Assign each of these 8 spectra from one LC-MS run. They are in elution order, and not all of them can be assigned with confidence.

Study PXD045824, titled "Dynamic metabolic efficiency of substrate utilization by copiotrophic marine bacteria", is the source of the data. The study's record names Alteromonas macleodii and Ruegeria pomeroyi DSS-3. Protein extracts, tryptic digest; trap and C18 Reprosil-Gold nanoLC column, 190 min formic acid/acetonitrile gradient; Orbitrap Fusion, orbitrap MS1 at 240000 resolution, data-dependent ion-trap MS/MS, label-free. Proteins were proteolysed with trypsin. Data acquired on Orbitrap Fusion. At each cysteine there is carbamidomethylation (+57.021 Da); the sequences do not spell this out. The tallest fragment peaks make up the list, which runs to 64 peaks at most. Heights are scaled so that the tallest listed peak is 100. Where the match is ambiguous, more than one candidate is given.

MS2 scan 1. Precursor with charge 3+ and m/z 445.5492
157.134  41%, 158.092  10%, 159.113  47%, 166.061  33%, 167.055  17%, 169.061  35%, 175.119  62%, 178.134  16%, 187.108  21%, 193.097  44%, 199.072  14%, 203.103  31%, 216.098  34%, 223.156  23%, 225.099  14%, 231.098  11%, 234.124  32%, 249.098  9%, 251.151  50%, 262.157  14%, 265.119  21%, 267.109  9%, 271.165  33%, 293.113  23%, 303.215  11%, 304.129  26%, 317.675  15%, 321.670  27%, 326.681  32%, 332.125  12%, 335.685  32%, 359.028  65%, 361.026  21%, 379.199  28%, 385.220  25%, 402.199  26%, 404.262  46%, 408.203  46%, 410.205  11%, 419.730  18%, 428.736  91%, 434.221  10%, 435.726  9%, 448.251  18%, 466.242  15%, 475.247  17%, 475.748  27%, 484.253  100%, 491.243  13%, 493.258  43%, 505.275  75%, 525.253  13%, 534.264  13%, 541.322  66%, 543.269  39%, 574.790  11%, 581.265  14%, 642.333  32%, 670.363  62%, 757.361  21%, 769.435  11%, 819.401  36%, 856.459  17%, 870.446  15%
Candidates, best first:
- EGYESVEHTKR [99%]
Precursor error: -0.4 ppm
Stretches of unproven order: E1-G2
Peaks accounted for:
y1-NH3	158.092
b2-H2O	169.061
y1	175.119
y4-H2O(2+)	262.157
y4(2+)	271.165
y2	303.215
y5-H2O(2+)	326.681
b3-H2O	332.125
y5(2+)	335.685
y6(2+)	385.220
y3	404.262
y7-H2O(2+)	419.730
y7(2+)	428.736
y8-H2O(2+)	484.253
y8(2+)	493.258
y4	541.322
y9(2+)	574.790
y5	670.363
y6	769.435
y7	856.459
Another precursor seems to contribute: LHSQLDHGSVSR [z=3] - b2 251.151, y4 448.251, b4 466.242, y5 505.275, y6 642.333, y7 757.361, y8 870.446

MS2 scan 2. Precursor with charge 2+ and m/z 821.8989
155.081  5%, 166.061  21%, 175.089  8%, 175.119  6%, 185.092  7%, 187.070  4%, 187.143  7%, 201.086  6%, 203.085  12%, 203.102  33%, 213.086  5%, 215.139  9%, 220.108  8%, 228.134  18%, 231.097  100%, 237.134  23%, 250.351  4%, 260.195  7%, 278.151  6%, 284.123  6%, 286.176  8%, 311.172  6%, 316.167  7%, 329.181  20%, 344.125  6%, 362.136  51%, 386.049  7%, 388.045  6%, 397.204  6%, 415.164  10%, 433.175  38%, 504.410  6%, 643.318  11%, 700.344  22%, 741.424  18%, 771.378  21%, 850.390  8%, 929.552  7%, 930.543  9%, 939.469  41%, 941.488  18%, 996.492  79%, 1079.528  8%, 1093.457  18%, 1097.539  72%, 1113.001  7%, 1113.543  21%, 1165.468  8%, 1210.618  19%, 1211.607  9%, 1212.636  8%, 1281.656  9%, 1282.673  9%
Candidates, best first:
- TEMALTGPAAGHDLMK [99%]
Precursor error: -1.3 ppm
Stretches of unproven order: T1-E2, P8-A9, H12-L14, M15-K16
Peaks accounted for:
int(GP)	155.081
int(MA-CO)	175.089
int(LT-CO)	187.143
int(MA)	203.085
a2	203.102
b2-H2O	213.086
int(LT)	215.139
b2	231.097
y2	278.151
int(ALT)	286.176
int(MAL)	316.167
b3-H2O	344.125
b3	362.136
b4-H2O	415.164
b4	433.175
y5	643.318
y6	700.344
y7	771.378
y9	939.469
y10	996.492
y11-H2O	1079.528
y11	1097.539
y12	1210.618
y13	1281.656

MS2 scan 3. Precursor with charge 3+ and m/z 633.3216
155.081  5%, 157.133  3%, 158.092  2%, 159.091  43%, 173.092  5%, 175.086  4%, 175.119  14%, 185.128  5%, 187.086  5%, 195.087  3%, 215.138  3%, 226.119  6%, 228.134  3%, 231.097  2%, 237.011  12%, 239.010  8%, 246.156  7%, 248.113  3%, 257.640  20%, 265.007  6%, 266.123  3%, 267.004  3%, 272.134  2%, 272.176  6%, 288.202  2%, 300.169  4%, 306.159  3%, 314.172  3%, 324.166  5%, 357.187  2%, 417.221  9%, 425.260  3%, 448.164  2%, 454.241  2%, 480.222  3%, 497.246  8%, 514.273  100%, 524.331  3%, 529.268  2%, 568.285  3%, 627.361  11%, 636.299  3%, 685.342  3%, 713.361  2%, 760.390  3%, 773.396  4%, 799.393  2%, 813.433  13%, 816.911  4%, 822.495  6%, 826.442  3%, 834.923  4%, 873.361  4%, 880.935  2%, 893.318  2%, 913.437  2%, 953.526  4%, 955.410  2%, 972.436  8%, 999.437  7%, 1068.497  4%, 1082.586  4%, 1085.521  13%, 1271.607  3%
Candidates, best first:
- TANNGGKDDVLWIPGANR [90%]
Precursor error: -0.7 ppm
Stretches of unproven order: T1-A2, N3-D9, G15-N17
Peaks accounted for:
b2-H2O	155.081
y1-NH3	158.092
Imm-W	159.091
b2	173.092
y1	175.119
int(PGA)	226.119
y5(2+)	257.640
y2-NH3	272.134
int(LW-CO)	272.176
int(LW)	300.169
int(NGGK)	357.187
y4	417.221
int(WIPG)	454.241
y5-NH3	497.246
y5	514.273
y6	627.361
b12(2+)	636.299
y7	813.433
b9	873.361
b10-NH3	955.410
b10	972.436
b11-NH3	1068.497
b11	1085.521
b12	1271.607

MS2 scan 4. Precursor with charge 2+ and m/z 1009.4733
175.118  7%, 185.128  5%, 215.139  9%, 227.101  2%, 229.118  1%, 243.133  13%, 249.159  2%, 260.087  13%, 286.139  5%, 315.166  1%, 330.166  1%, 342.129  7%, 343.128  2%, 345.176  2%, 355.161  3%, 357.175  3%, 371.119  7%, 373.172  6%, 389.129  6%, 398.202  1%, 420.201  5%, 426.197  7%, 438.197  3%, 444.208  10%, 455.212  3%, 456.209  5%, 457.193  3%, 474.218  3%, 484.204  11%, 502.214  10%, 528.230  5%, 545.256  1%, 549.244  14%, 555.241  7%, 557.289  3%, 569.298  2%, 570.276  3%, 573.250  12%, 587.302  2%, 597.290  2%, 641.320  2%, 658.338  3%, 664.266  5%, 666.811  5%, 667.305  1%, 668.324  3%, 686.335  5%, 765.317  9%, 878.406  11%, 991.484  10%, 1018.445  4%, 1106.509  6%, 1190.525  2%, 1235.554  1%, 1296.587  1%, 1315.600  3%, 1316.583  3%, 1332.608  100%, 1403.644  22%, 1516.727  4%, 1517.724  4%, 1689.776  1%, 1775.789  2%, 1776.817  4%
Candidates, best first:
- IESGDLAPEDILTDENMR [99%]
Precursor error: +0.5 ppm
Stretches of unproven order: I1-E2, G4-D5, N16-M17
Peaks accounted for:
y1	175.118
int(LA)	185.128
a2	215.139
int(PE)	227.101
int(DL)	229.118
b2	243.133
int(SGD)	260.087
int(GDL)	286.139
b3	330.166
int(PED)	342.129
int(GDLA)	357.175
int(SGDL)	373.172
int(ESGD)	389.129
y3	420.201
int(PEDI)	455.212
a5	474.218
b5-H2O	484.204
b5	502.214
y4	549.244
b6-H2O	597.290
a7	658.338
y5	664.266
y11(2+)	666.811
b7-H2O	668.324
b7	686.335
y6	765.317
y7	878.406
y8	991.484
y9	1106.509
y10	1235.554
y11	1332.608
y12	1403.644
y13	1516.727
y13 M+1	1517.724
y16	1775.789

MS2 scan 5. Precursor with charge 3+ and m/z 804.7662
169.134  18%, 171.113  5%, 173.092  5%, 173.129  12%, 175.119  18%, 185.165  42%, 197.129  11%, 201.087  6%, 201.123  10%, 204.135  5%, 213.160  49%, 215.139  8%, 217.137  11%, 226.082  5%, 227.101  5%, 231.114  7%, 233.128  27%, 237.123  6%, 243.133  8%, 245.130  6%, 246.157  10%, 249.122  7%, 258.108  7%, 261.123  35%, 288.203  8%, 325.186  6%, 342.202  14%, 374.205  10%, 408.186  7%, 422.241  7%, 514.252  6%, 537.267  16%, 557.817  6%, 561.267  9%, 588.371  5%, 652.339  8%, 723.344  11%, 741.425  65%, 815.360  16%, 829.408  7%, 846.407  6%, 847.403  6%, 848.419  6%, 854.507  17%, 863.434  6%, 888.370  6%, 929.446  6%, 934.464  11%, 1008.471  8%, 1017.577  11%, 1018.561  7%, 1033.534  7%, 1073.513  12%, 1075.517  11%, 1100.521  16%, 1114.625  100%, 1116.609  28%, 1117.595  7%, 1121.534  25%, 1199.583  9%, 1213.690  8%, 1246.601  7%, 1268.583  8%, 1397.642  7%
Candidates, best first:
- VILDGEGSGSQGVVPYLPLNELR [50%]
- VILDSDGAGSQGVVPYLPLNELR [40%]
More than one peptide fits the precursor and some of the fragments.
Peaks accounted for for the first candidate:
int(VP-CO)	169.134
y1	175.119
a2	185.165
int(VP)	197.129
b2	213.160
int(EL-CO)	215.139
int(PY-CO)	233.128
int(EL)	243.133
int(PY)	261.123
y2	288.203
int(PLN)	325.186
int(ILD)	342.202
int(PYL)	374.205
y9(2+)	557.817
y6	741.425
y7	854.507
y8	1017.577
b12	1100.521
y9	1114.625
b13	1199.583
y10	1213.690

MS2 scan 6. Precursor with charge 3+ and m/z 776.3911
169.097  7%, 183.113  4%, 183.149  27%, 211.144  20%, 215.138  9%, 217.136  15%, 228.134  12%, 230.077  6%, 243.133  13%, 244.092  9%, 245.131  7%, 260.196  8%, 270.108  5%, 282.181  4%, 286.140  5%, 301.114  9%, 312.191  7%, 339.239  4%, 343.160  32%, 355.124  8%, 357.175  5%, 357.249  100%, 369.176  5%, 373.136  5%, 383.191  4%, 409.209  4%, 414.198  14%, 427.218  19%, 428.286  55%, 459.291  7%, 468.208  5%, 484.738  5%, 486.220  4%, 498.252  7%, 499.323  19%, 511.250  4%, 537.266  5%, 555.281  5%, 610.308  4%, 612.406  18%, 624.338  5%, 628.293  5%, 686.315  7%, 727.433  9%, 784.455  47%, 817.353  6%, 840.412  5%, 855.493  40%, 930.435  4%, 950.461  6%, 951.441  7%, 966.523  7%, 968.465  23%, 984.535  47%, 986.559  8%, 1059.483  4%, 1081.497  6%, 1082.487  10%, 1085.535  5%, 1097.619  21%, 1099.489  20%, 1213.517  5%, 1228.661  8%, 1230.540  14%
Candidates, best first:
- LNDAPLTDAGMMIEAGDLAAPIK [99%]
Precursor error: -1.5 ppm
Stretches of unproven order: L1-N2, T7-D8, A9-G10, I22-K23
Peaks accounted for:
int(AP)	169.097
int(PL-CO)	183.149
int(PL)	211.144
int(LT)	215.138
int(MI-CO)	217.136
b2	228.134
int(ND)	230.077
int(IE)	243.133
int(DAG)	244.092
int(MI)	245.131
y2	260.196
int(APL)	282.181
int(GDL)	286.140
int(NDA)	301.114
int(PLT)	312.191
y3-H2O	339.239
b3	343.160
int(AGDL)	357.175
y3	357.249
int(EAGD)	373.136
b4	414.198
int(PLTD)	427.218
y4	428.286
int(PLTDA)	498.252
y5	499.323
b5	511.250
y6	612.406
b6	624.338
y7	727.433
y8	784.455
b8	840.412
y9	855.493
b10-H2O	950.461
b10-NH3	951.441
y10-H2O	966.523
b10	968.465
y10	984.535
b11-H2O	1081.497
b11-NH3	1082.487
y11	1097.619
b12-NH3	1213.517
y12	1228.661
b12	1230.540

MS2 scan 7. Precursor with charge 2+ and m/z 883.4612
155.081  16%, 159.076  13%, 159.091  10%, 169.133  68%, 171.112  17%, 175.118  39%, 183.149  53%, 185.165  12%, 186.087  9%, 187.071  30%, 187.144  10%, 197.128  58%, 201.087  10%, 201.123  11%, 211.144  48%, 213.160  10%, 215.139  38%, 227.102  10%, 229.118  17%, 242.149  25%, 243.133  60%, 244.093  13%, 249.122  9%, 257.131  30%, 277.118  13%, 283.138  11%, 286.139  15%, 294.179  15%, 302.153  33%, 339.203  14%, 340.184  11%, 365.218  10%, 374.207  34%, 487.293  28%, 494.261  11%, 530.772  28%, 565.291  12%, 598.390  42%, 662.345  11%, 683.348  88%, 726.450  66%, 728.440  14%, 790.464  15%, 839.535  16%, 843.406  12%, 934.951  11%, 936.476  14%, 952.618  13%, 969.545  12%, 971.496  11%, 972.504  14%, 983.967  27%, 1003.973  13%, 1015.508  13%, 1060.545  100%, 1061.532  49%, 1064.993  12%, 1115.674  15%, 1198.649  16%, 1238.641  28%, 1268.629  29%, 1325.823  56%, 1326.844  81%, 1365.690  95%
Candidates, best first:
- GLMVPPGVGFVFFNER [90%]
Precursor error: +3.2 ppm
Stretches of unproven order: G1-L2, P6-E15
Peaks accounted for:
b2	171.112
y1	175.118
b3	302.153
y12(2+)	683.348
y11	1268.629
y12	1365.690
Another precursor seems to contribute: LEPVPLYLIGAPLQIK [z=2] - b2 243.133, b3 340.184, y5 598.390, y7 726.450, y8 839.535, y9 952.618, y10 1115.674, y12 1325.823

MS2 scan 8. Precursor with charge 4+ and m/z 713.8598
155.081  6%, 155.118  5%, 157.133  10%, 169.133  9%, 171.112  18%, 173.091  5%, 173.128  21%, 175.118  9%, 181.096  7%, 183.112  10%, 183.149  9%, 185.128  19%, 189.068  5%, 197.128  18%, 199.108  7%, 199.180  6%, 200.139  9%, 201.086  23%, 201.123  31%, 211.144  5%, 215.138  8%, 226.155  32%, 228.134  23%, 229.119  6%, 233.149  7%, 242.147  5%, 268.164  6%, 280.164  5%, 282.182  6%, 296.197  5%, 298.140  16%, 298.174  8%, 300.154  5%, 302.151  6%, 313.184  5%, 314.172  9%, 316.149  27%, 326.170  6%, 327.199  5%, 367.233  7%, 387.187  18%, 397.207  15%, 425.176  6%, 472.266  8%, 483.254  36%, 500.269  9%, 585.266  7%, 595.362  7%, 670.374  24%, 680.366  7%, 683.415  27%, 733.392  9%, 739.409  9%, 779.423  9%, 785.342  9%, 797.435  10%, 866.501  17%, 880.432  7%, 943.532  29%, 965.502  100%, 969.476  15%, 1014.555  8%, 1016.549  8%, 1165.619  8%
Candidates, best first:
- GGGAAEAAEALAEYIAELTVPEGSPHITK [90%]
Precursor error: -4.9 ppm
Stretches of unproven order: G1-A8, E9-A10, L11-A12, E13-L18, T19-V20, P21-E22, P25-K29
Peaks accounted for:
y6(3+)	228.134
int(TVP-H2O)	280.164
int(TVP)	298.174
int(EAL)	314.172
int(VPE)	326.170
b6-H2O	425.176
y9(2+)	483.254
b8	585.266
y5	595.362
y7	739.409
b10	785.342
y9	965.502
b12	969.476
y11	1165.619